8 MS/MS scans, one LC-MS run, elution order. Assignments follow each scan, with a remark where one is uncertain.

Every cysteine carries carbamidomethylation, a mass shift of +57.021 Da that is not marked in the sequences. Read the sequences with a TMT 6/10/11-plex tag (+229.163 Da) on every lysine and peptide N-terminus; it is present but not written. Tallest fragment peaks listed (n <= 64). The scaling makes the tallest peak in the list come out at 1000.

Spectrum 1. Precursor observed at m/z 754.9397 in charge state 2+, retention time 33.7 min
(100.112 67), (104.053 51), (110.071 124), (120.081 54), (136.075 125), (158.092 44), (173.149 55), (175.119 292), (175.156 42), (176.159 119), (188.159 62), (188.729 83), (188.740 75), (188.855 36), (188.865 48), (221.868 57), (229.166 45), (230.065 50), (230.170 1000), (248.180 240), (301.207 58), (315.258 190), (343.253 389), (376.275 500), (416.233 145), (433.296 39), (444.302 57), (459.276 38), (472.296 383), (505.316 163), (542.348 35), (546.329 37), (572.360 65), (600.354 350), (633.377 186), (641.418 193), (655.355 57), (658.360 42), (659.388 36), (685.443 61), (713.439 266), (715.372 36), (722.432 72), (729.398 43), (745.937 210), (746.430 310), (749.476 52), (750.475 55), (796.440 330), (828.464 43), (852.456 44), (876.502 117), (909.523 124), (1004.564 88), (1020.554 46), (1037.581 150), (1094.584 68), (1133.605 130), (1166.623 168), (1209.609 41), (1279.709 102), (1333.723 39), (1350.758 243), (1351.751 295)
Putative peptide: LEQIYQEK
Posterior probability: 0.99
Formula: C63[13C]8H115N13[15N]2O20; Theoretical neutral mass: 1507.8652 Da; Share of listed intensity explained: 62%; Observed mass: 1507.865 Da
Identified fragments:
(100.112 67) none, (104.053 51) none, (110.071 124) none, (120.081 54) none, (136.075 125) Imm-Y, (158.092 44) none, (173.149 55) none, (175.119 292) none, (175.156 42) none, (176.159 119) none, (188.159 62) none, (188.729 83) none, (188.740 75) none, (188.855 36) none, (188.865 48) none, (221.868 57) none, (229.166 45) none, (230.065 50) none, (230.170 1000) tag ion, (248.180 240) none, (301.207 58) none, (315.258 190) a1, (343.253 389) b1, (376.275 500) y1, (416.233 145) none, (433.296 39) none, (444.302 57) a2, (459.276 38) none, (472.296 383) b2, (505.316 163) y2, (542.348 35) none, (546.329 37) none, (572.360 65) a3, (600.354 350) b3, (633.377 186) y3, (641.418 193) none, (655.355 57) none, (658.360 42) none, (659.388 36) none, (685.443 61) a4, (713.439 266) b4, (715.372 36) none, (722.432 72) none, (729.398 43) none, (745.937 210) p-H2O++, (746.430 310) p-NH3++, (749.476 52) none, (750.475 55) none, (796.440 330) y4, (828.464 43) none, (852.456 44) none, (876.502 117) b5, (909.523 124) y5, (1004.564 88) b6, (1020.554 46) y6-NH3, (1037.581 150) y6, (1094.584 68) none, (1133.605 130) b7, (1166.623 168) y7, (1209.609 41) none, (1279.709 102) none, (1333.723 39) none, (1350.758 243) none, (1351.751 295) none

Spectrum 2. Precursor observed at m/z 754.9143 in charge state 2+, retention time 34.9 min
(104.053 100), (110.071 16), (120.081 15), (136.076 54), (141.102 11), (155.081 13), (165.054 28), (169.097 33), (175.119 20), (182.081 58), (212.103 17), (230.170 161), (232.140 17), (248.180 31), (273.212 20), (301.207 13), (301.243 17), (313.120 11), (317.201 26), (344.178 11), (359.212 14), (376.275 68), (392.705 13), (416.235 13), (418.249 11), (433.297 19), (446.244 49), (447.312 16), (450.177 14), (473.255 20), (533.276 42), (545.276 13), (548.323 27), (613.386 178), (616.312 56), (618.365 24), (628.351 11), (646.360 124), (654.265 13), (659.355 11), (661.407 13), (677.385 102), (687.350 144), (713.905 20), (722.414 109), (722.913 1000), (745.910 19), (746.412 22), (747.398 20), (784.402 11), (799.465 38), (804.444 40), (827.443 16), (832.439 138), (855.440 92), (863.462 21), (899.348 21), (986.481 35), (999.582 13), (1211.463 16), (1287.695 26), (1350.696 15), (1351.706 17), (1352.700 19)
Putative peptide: SESLWPGM(ox)K
Posterior probability: 0.98
Formula: C62[13C]8H111N13[15N]2O19S; Theoretical neutral mass: 1507.8110 Da; Share of listed intensity explained: 65%; Observed mass: 1507.814 Da
Identified fragments:
(104.053 100) Imm-M, (110.071 16) none, (120.081 15) none, (136.076 54) none, (141.102 11) none, (155.081 13) none, (165.054 28) none, (169.097 33) none, (175.119 20) none, (182.081 58) none, (212.103 17) none, (230.170 161) tag ion, (232.140 17) none, (248.180 31) none, (273.212 20) none, (301.207 13) none, (301.243 17) none, (313.120 11) none, (317.201 26) b1, (344.178 11) none, (359.212 14) none, (376.275 68) y1, (392.705 13) none, (416.235 13) none, (418.249 11) a2, (433.297 19) none, (446.244 49) b2, (447.312 16) none, (450.177 14) none, (473.255 20) none, (533.276 42) b3, (545.276 13) none, (548.323 27) none, (613.386 178) y4-CH4SO, (616.312 56) none, (618.365 24) a4, (628.351 11) b4-H2O, (646.360 124) b4, (654.265 13) none, (659.355 11) none, (661.407 13) none, (677.385 102) y4, (687.350 144) none, (713.905 20) none, (722.414 109) none, (722.913 1000) p-CH4SO++, (745.910 19) p-H2O++, (746.412 22) p-H2O++ iso1, (747.398 20) none, (784.402 11) none, (799.465 38) y5-CH4SO, (804.444 40) a5, (827.443 16) none, (832.439 138) b5, (855.440 92) none, (863.462 21) y5, (899.348 21) none, (986.481 35) none, (999.582 13) y7-CH4SO, (1211.463 16) none, (1287.695 26) none, (1350.696 15) none, (1351.706 17) none, (1352.700 19) none

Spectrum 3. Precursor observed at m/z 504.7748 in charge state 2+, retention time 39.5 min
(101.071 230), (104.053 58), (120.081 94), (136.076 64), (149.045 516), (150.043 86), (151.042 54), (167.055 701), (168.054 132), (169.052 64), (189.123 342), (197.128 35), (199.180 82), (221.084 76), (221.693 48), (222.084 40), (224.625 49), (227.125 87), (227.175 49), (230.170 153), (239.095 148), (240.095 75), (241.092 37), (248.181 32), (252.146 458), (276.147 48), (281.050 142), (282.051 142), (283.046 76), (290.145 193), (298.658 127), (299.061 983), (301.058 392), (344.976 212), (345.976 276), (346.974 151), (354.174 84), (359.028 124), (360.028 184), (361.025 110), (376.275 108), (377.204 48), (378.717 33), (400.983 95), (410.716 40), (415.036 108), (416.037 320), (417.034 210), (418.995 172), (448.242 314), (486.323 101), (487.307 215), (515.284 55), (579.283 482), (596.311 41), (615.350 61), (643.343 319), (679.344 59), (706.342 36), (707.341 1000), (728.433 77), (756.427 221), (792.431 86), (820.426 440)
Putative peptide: M(ox)AMQLLG
Posterior probability: 0.95
Formula: C40[13C]4H78N9[15N]O12S2; Theoretical neutral mass: 1007.5347 Da; Share of listed intensity explained: 33%; Observed mass: 1007.535 Da
Identified fragments:
(101.071 230) Imm-Q, (104.053 58) Imm-M, (120.081 94) none, (136.076 64) none, (149.045 516) none, (150.043 86) none, (151.042 54) none, (167.055 701) none, (168.054 132) none, (169.052 64) none, (189.123 342) y2, (197.128 35) none, (199.180 82) none, (221.084 76) none, (221.693 48) none, (222.084 40) none, (224.625 49) none, (227.125 87) none, (227.175 49) none, (230.170 153) tag ion, (239.095 148) none, (240.095 75) none, (241.092 37) none, (248.181 32) none, (252.146 458) none, (276.147 48) none, (281.050 142) none, (282.051 142) none, (283.046 76) none, (290.145 193) none, (298.658 127) none, (299.061 983) none, (301.058 392) none, (344.976 212) none, (345.976 276) none, (346.974 151) none, (354.174 84) none, (359.028 124) none, (360.028 184) none, (361.025 110) none, (376.275 108) none, (377.204 48) b1, (378.717 33) none, (400.983 95) none, (410.716 40) none, (415.036 108) none, (416.037 320) none, (417.034 210) none, (418.995 172) none, (448.242 314) b2, (486.323 101) none, (487.307 215) none, (515.284 55) b3-CH4SO, (579.283 482) b3, (596.311 41) none, (615.350 61) none, (643.343 319) b4-CH4SO, (679.344 59) a4, (706.342 36) none, (707.341 1000) b4, (728.433 77) none, (756.427 221) b5-CH4SO, (792.431 86) a5, (820.426 440) b5

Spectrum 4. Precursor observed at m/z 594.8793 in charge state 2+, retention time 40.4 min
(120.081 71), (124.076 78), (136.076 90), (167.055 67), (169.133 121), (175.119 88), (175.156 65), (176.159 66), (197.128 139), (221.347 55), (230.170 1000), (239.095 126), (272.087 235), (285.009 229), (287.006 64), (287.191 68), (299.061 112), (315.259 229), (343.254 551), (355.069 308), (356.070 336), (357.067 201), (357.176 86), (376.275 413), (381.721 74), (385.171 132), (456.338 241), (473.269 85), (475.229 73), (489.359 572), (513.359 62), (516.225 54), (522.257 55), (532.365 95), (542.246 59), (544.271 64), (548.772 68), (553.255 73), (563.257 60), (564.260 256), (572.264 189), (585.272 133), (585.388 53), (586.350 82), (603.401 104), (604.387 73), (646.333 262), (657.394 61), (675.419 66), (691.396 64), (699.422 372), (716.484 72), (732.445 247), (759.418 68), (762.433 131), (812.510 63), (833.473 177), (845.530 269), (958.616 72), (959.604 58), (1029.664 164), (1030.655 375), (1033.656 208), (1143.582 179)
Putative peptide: GWLAGVK
Posterior probability: 0.90
Formula: C51[13C]8H95N11[15N]2O12; Theoretical neutral mass: 1187.7432 Da; Share of listed intensity explained: 20%; Observed mass: 1187.744 Da
Identified fragments:
(120.081 71) none, (124.076 78) none, (136.076 90) none, (167.055 67) none, (169.133 121) none, (175.119 88) none, (175.156 65) none, (176.159 66) none, (197.128 139) none, (221.347 55) none, (230.170 1000) tag ion, (239.095 126) none, (272.087 235) none, (285.009 229) none, (287.006 64) none, (287.191 68) b1, (299.061 112) none, (315.259 229) none, (343.254 551) none, (355.069 308) none, (356.070 336) none, (357.067 201) none, (357.176 86) none, (376.275 413) y1, (381.721 74) none, (385.171 132) none, (456.338 241) none, (473.269 85) b2, (475.229 73) none, (489.359 572) none, (513.359 62) none, (516.225 54) none, (522.257 55) none, (532.365 95) y3, (542.246 59) none, (544.271 64) none, (548.772 68) none, (553.255 73) none, (563.257 60) none, (564.260 256) none, (572.264 189) none, (585.272 133) none, (585.388 53) y4-H2O, (586.350 82) b3, (603.401 104) y4, (604.387 73) none, (646.333 262) none, (657.394 61) b4, (675.419 66) none, (691.396 64) none, (699.422 372) none, (716.484 72) y5, (732.445 247) none, (759.418 68) none, (762.433 131) none, (812.510 63) none, (833.473 177) none, (845.530 269) none, (958.616 72) none, (959.604 58) none, (1029.664 164) none, (1030.655 375) none, (1033.656 208) none, (1143.582 179) none

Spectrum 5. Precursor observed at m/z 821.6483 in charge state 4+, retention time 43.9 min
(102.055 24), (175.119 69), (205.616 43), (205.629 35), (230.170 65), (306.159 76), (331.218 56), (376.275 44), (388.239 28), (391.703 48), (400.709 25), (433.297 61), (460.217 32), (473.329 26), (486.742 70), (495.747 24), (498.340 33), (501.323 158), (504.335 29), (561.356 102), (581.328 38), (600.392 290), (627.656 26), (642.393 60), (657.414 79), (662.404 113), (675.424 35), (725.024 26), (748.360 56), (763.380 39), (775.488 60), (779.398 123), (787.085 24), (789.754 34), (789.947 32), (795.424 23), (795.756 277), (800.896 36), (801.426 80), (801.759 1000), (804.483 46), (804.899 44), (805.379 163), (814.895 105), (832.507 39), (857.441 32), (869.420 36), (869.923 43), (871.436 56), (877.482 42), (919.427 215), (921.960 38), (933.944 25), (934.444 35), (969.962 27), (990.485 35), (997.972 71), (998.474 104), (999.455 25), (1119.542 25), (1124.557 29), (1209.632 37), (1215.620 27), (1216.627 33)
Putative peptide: RPDSTTM(ox)CTSLLEEAGVATVPGAAFGEDR
Posterior probability: 0.90
Formula: C134[13C]4H224N37[15N]O50S2; Theoretical neutral mass: 3282.5699 Da; Share of listed intensity explained: 18%; Observed mass: 3282.564 Da
Identified fragments:
(102.055 24) Imm-E, (175.119 69) y1, (205.616 43) none, (205.629 35) none, (230.170 65) tag ion, (306.159 76) none, (331.218 56) none, (376.275 44) none, (388.239 28) none, (391.703 48) none, (400.709 25) none, (433.297 61) none, (460.217 32) y9++, (473.329 26) none, (486.742 70) none, (495.747 24) none, (498.340 33) none, (501.323 158) none, (504.335 29) none, (561.356 102) none, (581.328 38) b3-NH3, (600.392 290) none, (627.656 26) none, (642.393 60) none, (657.414 79) none, (662.404 113) none, (675.424 35) none, (725.024 26) none, (748.360 56) b11++, (763.380 39) none, (775.488 60) none, (779.398 123) none, (787.085 24) none, (789.754 34) none, (789.947 32) none, (795.424 23) none, (795.756 277) none, (800.896 36) none, (801.426 80) none, (801.759 1000) none, (804.483 46) none, (804.899 44) b12++, (805.379 163) none, (814.895 105) none, (832.507 39) none, (857.441 32) none, (869.420 36) b13++, (869.923 43) b13++ iso1, (871.436 56) none, (877.482 42) none, (919.427 215) y9, (921.960 38) none, (933.944 25) b14++, (934.444 35) b14++ iso1, (969.962 27) none, (990.485 35) none, (997.972 71) b16++, (998.474 104) b16++ iso1, (999.455 25) none, (1119.542 25) y11, (1124.557 29) none, (1209.632 37) none, (1215.620 27) none, (1216.627 33) none

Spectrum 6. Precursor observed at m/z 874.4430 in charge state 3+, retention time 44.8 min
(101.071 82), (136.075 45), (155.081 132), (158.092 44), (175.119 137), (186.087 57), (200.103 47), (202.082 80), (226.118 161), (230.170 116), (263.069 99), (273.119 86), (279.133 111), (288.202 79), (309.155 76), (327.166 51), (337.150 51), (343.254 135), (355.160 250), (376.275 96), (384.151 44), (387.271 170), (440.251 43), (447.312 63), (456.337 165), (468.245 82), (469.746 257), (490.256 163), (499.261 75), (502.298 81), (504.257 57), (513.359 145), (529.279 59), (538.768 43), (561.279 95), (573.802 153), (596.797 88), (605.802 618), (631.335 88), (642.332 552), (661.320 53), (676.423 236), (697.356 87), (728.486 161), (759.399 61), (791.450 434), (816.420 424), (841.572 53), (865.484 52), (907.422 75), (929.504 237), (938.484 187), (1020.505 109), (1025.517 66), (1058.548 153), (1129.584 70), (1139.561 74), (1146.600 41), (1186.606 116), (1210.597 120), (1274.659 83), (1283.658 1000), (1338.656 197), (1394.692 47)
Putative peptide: LLGYDM(ox)SNAQPGAELGQEDVLR
Posterior probability: 0.99
Formula: C109[13C]4H182N29[15N]O39S; Theoretical neutral mass: 2620.3006 Da; Share of listed intensity explained: 72%; Observed mass: 2620.307 Da
Identified fragments:
(101.071 82) Imm-Q, (136.075 45) Imm-Y, (155.081 132) int(PG), (158.092 44) y1-NH3, (175.119 137) y1, (186.087 57) int(NA), (200.103 47) int(AQ), (202.082 80) int(SN), (226.118 161) int(QP), (230.170 116) tag ion, (263.069 99) int(DM(ox)), (273.119 86) int(SNA), (279.133 111) none, (288.202 79) y2, (309.155 76) none, (327.166 51) none, (337.150 51) none, (343.254 135) b1, (355.160 250) int(PGAE), (376.275 96) none, (384.151 44) none, (387.271 170) y3, (440.251 43) none, (447.312 63) none, (456.337 165) b2, (468.245 82) int(PGAEL), (469.746 257) none, (490.256 163) none, (499.261 75) none, (502.298 81) y4, (504.257 57) none, (513.359 145) b3, (529.279 59) none, (538.768 43) none, (561.279 95) none, (573.802 153) none, (596.797 88) none, (605.802 618) none, (631.335 88) y5, (642.332 552) y12++, (661.320 53) none, (676.423 236) b4, (697.356 87) y13-H2O++, (728.486 161) none, (759.399 61) y6, (791.450 434) b5, (816.420 424) y7, (841.572 53) none, (865.484 52) none, (907.422 75) y17-NH3++, (929.504 237) y8, (938.484 187) b6, (1020.505 109) none, (1025.517 66) b7, (1058.548 153) y9, (1129.584 70) y10, (1139.561 74) b8, (1146.600 41) b9-CH4SO, (1186.606 116) y11, (1210.597 120) b9, (1274.659 83) b10-CH4SO, (1283.658 1000) y12, (1338.656 197) b10, (1394.692 47) y13-NH3

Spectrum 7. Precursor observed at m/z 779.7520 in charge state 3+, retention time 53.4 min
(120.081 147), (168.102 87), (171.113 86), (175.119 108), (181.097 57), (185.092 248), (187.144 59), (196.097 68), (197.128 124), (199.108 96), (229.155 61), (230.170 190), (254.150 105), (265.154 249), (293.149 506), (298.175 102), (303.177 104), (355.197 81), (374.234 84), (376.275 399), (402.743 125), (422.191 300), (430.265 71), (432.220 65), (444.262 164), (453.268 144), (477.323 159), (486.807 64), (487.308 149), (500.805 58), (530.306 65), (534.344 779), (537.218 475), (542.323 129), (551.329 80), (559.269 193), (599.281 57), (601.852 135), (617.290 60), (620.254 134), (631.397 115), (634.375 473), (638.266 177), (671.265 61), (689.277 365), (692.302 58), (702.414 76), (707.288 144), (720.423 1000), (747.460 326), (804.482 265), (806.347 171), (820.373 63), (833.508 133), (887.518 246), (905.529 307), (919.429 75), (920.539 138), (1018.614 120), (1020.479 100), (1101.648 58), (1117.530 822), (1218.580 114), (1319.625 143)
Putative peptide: GSLFLGTLTTPTINMEEGAR
Posterior probability: 0.99
Formula: C99[13C]4H170N25[15N]O33S; Theoretical neutral mass: 2336.2249 Da; Share of listed intensity explained: 36%; Observed mass: 2336.234 Da
Identified fragments:
(120.081 147) Imm-F, (168.102 87) none, (171.113 86) none, (175.119 108) y1, (181.097 57) none, (185.092 248) none, (187.144 59) none, (196.097 68) none, (197.128 124) none, (199.108 96) none, (229.155 61) none, (230.170 190) tag ion, (254.150 105) none, (265.154 249) none, (293.149 506) none, (298.175 102) none, (303.177 104) y3, (355.197 81) none, (374.234 84) none, (376.275 399) none, (402.743 125) none, (422.191 300) none, (430.265 71) none, (432.220 65) y4, (444.262 164) none, (453.268 144) none, (477.323 159) none, (486.807 64) none, (487.308 149) b3, (500.805 58) none, (530.306 65) none, (534.344 779) none, (537.218 475) none, (542.323 129) none, (551.329 80) none, (559.269 193) y10++, (599.281 57) none, (601.852 135) none, (617.290 60) none, (620.254 134) none, (631.397 115) none, (634.375 473) b4, (638.266 177) none, (671.265 61) none, (689.277 365) none, (692.302 58) y6, (702.414 76) none, (707.288 144) none, (720.423 1000) none, (747.460 326) b5, (804.482 265) b6, (806.347 171) y7, (820.373 63) none, (833.508 133) none, (887.518 246) b7-H2O, (905.529 307) b7, (919.429 75) y8, (920.539 138) none, (1018.614 120) b8, (1020.479 100) y9, (1101.648 58) b9-H2O, (1117.530 822) y10, (1218.580 114) y11, (1319.625 143) y12

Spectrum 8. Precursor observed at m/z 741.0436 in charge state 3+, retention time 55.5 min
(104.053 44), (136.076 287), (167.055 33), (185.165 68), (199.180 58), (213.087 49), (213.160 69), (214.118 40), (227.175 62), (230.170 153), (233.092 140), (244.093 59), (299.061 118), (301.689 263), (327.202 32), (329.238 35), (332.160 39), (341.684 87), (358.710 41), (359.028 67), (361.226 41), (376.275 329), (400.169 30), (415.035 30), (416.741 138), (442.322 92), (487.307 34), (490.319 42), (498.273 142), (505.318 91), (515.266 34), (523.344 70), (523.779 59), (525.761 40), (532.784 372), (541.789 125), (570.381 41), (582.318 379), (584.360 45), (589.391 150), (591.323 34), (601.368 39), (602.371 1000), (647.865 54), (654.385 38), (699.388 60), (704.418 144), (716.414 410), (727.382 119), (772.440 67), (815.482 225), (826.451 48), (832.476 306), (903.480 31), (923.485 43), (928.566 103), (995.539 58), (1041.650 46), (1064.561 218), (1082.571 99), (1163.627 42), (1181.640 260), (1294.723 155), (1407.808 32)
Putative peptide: IAGVSDMM(ox)ALGM(ox)EMFK
Posterior probability: 0.80
Other possibilities: another sequence or form, 0.20
Observed mass: 2220.109 Da
Identified fragments:
(104.053 44) Imm-M, (136.076 287) none, (167.055 33) none, (185.165 68) none, (199.180 58) none, (213.087 49) none, (213.160 69) none, (214.118 40) none, (227.175 62) none, (230.170 153) tag ion, (233.092 140) none, (244.093 59) none, (299.061 118) none, (301.689 263) none, (327.202 32) none, (329.238 35) none, (332.160 39) none, (341.684 87) none, (358.710 41) none, (359.028 67) none, (361.226 41) none, (376.275 329) y1, (400.169 30) none, (415.035 30) none, (416.741 138) none, (442.322 92) none, (487.307 34) none, (490.319 42) none, (498.273 142) none, (505.318 91) none, (515.266 34) none, (523.344 70) y2, (523.779 59) none, (525.761 40) none, (532.784 372) none, (541.789 125) none, (570.381 41) b4, (582.318 379) none, (584.360 45) none, (589.391 150) none, (591.323 34) none, (601.368 39) none, (602.371 1000) none, (647.865 54) none, (654.385 38) y3, (699.388 60) none, (704.418 144) none, (716.414 410) none, (727.382 119) none, (772.440 67) b6, (815.482 225) none, (826.451 48) none, (832.476 306) none, (903.480 31) b7, (923.485 43) y6-CH4SO, (928.566 103) none, (995.539 58) none, (1041.650 46) none, (1064.561 218) none, (1082.571 99) none, (1163.627 42) none, (1181.640 260) none, (1294.723 155) none, (1407.808 32) none

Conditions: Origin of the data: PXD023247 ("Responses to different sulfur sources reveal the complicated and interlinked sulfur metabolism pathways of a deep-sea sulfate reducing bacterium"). Species: Oceanidesulfovibrio marinus. Protease for the digest: trypsin. The mass spectrometer used was Q Exactive Plus, with HCD as the fragmentation method.